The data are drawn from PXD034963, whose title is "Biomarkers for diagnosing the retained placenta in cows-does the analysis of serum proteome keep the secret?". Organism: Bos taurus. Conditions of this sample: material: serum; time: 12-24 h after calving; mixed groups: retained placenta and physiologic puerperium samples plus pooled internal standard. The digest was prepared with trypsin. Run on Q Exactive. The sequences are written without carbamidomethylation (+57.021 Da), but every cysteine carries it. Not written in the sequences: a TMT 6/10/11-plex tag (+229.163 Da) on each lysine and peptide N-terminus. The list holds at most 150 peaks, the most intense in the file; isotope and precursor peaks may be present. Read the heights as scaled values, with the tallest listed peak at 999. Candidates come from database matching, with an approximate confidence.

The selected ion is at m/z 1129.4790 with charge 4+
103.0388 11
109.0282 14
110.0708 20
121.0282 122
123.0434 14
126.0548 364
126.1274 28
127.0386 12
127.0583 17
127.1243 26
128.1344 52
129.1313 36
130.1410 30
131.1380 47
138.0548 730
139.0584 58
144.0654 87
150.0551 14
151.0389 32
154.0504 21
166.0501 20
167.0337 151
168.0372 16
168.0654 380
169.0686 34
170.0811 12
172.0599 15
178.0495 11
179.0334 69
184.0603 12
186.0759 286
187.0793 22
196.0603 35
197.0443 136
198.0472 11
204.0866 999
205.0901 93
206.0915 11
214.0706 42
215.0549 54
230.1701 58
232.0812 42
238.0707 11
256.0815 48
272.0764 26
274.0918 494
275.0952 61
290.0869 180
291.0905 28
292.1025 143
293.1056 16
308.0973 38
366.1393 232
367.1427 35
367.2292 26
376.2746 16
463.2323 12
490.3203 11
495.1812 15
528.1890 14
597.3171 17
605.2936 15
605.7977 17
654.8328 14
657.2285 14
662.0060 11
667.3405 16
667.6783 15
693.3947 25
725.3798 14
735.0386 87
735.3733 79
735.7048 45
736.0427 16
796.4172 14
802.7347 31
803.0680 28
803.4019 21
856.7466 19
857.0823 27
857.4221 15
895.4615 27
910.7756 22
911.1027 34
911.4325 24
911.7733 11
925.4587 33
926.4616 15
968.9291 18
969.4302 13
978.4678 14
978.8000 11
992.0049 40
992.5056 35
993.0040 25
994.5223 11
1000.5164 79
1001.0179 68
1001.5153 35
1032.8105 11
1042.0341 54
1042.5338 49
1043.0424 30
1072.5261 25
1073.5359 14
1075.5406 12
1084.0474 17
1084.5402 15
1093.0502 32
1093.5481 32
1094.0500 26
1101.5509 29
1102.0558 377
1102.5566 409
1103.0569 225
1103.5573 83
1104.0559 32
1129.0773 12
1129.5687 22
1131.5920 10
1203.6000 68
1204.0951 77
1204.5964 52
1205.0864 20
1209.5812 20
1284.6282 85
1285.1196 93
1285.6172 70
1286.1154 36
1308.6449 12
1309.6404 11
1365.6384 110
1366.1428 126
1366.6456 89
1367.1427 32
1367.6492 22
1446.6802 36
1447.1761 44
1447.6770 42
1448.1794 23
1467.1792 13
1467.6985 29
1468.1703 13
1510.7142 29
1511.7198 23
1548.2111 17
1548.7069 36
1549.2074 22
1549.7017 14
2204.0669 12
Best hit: HTEQAEFHVSDNK with an N-glycan of about 2515 Da, composition not settled
How sure: 0.90
Close rivals: -
Precursor neutral mass: 4513.887 Da
Peak labels: 110.07 = H immonium, 126.13 = reporter, 127.12 = reporter, 128.13 = reporter, 129.13 = reporter, 130.14 = reporter, 131.14 = reporter, 138.05 = HexNAc fragment, 139.06 = HexNAc fragment isotope, 144.07 = HexNAc fragment, 168.07 = HexNAc-2H2O, 169.07 = HexNAc-2H2O isotope, 186.08 = HexNAc-H2O, 187.08 = HexNAc-H2O isotope, 204.09 = HexNAc, 205.09 = HexNAc isotope, 206.09 = HexNAc 2nd isotope, 230.17 = tag ion, 366.14 = HexHexNAc, 367.14 = HexHexNAc isotope, 367.23 = b1, 376.27 = y1, 463.23 = b6^2, 490.32 = y2, 528.19 = Hex2HexNAc, 597.32 = b3, 605.29 = b8^2, 605.80 = b8^2 isotope, 654.83 = b9^2, 667.34 = Y0^3, 667.68 = Y0^3 isotope, 725.38 = b4, 735.04 = Y1^3, 735.37 = Y1^3 isotope, 735.70 = Y1^3 2nd isotope, 736.04 = Y1^3 3rd isotope, 796.42 = b5, 802.73 = Y2^3, 803.07 = Y2^3 isotope, 803.40 = Y2^3 2nd isotope, 856.75 = Y3^3, 857.08 = Y3^3 isotope, 857.42 = Y3^3 2nd isotope, 910.78 = Y4^3, 911.10 = Y4^3 isotope, 911.43 = Y4^3 2nd isotope, 911.77 = Y4^3 3rd isotope, 925.46 = b6, 926.46 = b6 isotope, 1000.52 = Y0^2, 1001.02 = Y0^2 isotope, 1001.52 = Y0^2 2nd isotope, 1072.53 = b7, 1073.54 = b7 isotope, 1102.06 = Y1^2, 1102.56 = Y1^2 isotope, 1103.06 = Y1^2 2nd isotope, 1103.56 = Y1^2 3rd isotope, 1203.60 = Y2^2, 1204.10 = Y2^2 isotope, 1204.60 = Y2^2 2nd isotope, 1209.58 = b8, 1284.63 = Y3^2, 1285.12 = Y3^2 isotope, 1285.62 = Y3^2 2nd isotope, 1286.12 = Y3^2 3rd isotope, 1308.64 = b9, 1309.64 = b9 isotope, 1365.64 = Y4^2, 1366.14 = Y4^2 isotope, 1366.65 = Y4^2 2nd isotope, 1367.14 = Y4^2 3rd isotope, 1446.68 = Y5^2, 1447.18 = Y5^2 isotope, 1447.68 = Y5^2 2nd isotope, 1448.18 = Y5^2 3rd isotope, 1510.71 = b11, 1511.72 = b11 isotope